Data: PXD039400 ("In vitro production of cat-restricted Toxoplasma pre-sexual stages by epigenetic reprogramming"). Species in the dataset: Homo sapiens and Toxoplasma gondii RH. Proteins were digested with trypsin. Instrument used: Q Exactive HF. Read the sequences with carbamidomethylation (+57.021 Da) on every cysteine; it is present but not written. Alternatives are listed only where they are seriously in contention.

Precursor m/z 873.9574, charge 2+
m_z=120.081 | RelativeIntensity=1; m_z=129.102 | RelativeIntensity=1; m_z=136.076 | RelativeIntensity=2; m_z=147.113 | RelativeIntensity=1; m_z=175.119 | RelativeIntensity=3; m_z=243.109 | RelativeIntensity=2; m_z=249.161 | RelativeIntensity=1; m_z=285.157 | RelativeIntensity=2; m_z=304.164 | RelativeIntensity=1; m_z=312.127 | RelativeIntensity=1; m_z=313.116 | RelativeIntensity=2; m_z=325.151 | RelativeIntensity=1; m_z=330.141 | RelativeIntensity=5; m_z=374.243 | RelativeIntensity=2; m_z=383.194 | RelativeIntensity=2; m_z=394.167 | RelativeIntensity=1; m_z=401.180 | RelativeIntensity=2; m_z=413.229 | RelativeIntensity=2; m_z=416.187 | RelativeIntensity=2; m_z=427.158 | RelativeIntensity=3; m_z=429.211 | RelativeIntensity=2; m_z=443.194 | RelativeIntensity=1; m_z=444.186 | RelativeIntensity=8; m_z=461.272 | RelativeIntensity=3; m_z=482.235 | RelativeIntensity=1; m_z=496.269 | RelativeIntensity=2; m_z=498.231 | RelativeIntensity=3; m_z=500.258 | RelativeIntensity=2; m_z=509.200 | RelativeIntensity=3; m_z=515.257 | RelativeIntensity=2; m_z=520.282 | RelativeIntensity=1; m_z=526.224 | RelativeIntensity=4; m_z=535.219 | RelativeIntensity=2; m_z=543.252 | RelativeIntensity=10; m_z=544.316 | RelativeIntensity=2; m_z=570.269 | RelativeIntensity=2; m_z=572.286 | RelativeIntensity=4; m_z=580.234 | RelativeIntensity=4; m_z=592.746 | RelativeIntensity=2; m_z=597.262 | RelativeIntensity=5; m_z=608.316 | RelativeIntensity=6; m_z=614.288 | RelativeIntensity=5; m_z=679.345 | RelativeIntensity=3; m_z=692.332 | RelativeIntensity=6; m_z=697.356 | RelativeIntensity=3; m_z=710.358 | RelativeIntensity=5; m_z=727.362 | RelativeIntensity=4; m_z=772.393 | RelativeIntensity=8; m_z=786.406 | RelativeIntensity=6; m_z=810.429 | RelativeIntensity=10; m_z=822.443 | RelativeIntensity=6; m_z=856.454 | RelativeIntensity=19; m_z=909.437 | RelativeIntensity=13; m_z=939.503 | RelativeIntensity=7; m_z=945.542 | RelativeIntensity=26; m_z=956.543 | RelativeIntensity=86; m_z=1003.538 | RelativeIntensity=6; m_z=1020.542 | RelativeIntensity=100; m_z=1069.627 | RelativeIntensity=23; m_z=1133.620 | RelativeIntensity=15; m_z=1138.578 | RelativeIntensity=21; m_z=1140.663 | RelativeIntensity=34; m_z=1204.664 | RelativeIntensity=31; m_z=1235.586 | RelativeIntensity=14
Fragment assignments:
129.10,y1-H2O+
147.11,y1+
285.16,int NVA
312.13,b3-H2O+
313.12,b3-NH3+
330.14,b3+
374.24,y3+
416.19,a4+
427.16,b4-NH3+
429.21,int SQNV
444.19,b4+
461.27,y4+
515.26,a5+
526.22,b5-NH3+
543.25,b5+
597.26,b6-NH3+
608.32,y5+
614.29,b6+
710.36,b7-NH3+
822.44,y7+
956.54,y9-CH4SO+
1020.54,y9+
1069.63,y10-CH4SO+
1133.62,y10+
1140.66,y11-CH4SO+
1204.66,y11+
Potential peptides:
- NSQNVALPTTLM(+15.99)SNLK [confident, 99%]
PTMs: oxidation on M12; Chemical formula: C73H127N21O26S; Calculated monoisotopic mass: 1745.8982 Da